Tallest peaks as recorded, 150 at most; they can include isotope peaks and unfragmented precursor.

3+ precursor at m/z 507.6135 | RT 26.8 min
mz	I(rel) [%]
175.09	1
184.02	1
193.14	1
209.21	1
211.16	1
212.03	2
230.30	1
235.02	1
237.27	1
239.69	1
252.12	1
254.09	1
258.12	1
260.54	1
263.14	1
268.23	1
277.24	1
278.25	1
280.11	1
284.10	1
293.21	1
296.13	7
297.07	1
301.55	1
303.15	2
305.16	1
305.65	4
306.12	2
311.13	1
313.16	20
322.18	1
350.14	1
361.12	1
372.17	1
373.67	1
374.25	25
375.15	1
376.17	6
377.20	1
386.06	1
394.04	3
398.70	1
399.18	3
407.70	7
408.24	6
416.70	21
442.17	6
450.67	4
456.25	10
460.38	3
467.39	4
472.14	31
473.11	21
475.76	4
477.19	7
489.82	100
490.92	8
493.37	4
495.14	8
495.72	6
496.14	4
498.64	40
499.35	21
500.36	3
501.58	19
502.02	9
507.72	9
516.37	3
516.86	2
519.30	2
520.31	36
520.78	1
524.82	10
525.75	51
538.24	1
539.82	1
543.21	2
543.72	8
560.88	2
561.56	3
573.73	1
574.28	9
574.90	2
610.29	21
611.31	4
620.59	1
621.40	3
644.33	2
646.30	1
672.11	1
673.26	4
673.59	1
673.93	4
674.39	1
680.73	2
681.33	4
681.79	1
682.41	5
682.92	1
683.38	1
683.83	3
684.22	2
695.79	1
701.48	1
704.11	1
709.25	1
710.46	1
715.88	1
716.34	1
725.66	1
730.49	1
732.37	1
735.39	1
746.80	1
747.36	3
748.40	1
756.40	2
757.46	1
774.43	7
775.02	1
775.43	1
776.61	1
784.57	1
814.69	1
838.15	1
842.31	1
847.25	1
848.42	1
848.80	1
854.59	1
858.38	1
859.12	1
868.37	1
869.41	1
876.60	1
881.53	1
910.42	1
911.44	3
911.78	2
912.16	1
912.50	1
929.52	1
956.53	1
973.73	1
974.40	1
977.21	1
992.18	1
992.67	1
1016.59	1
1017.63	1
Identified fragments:
610.29,y6
305.65,y6(2+)
747.36,y7
460.38,y9(2+)
376.17,b1
673.26,b4
774.43,b5
911.44,b6
524.82,b7(2+)
673.93,b11(2+)
477.19,a2
374.25,y4 or y7(2+)
456.25,b6(2+) or y5-NH3
574.28,a3 or b8(2+)
501.58,precursor-H2O(3+)
377.20,b1 iso1
611.31,y6 iso1
748.40,y7 iso1
Sequences that fit:
#1 [+304.2071]-AEPATHHVAGAR, high, 99%
Modifications: a TMTpro tag on the N-terminus; Theoretical neutral mass: 1519.8180 Da; Mass error: +0.4 ppm; Intensity explained: 21%; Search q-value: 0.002; Source protein: Nucleotide exchange factor GrpE (KY5_6295c, A0A291QIN4); Taxon: Streptomyces formicae; Precursor neutral mass: 1519.819 Da; Residues the ladder does not order: E2-P3, V8-A11

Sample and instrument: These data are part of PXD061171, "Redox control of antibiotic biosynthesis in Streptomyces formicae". Sample source (organism): Streptomyces formicae. Recorded for this sample: material: whole-cell biomass; medium: SFM agar; time: 5 days growth. The digesting enzyme was trypsin. Instrument: Orbitrap Eclipse (fragmentation by CID). Fragments were measured at unit resolution, so match them within 0.5 m/z.